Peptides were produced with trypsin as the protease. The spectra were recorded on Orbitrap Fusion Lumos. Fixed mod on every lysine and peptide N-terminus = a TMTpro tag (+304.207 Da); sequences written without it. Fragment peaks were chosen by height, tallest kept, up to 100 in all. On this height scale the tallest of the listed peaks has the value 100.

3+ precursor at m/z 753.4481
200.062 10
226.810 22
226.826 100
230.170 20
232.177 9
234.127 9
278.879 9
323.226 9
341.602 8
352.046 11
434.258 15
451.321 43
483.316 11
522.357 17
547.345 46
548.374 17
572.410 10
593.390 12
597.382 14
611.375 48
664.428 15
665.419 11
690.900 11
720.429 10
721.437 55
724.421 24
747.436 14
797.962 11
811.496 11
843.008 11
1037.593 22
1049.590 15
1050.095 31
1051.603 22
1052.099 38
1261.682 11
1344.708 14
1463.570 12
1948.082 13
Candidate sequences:
* EKVQQPEFAAAK [near certain]
Mods: only the fixed ones; Monoisotopic mass: 2257.3252 Da; Precursor error: -1.2 ppm; Neutral mass: 2257.322 Da; Peptide ends: one end was not made by the enzyme; Stretches of unproven order: K2-V3, P6-E7
Annotated peaks:
- b1, 434.26
- y1, 451.32
- b3^2+, 483.32
- y2, 522.36
- b4^2+, 547.35
- y3, 593.39
- b5^2+, 611.38
- y4, 664.43
- b7^2+, 724.42
- parent-18^3+, 747.44
- b8^2+, 797.96
- y5, 811.50
- y7, 1037.59